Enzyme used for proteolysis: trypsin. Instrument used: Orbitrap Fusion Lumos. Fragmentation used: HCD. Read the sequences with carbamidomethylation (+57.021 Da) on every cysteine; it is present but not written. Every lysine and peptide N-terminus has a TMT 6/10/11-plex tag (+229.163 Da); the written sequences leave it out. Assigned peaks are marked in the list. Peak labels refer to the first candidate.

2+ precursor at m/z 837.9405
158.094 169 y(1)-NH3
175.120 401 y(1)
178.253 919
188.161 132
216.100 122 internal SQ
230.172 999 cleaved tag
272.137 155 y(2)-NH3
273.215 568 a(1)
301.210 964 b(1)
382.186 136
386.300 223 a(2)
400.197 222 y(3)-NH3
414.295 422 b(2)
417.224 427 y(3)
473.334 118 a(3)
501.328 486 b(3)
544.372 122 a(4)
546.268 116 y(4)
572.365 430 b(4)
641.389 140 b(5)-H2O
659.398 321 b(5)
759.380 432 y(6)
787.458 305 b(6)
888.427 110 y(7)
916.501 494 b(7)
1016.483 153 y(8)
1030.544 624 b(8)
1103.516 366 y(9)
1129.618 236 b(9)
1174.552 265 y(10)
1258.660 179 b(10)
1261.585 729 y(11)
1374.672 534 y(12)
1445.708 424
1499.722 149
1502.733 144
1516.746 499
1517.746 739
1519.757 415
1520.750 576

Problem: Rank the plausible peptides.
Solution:
1. ALSASQENVEQNR: near certain, 99%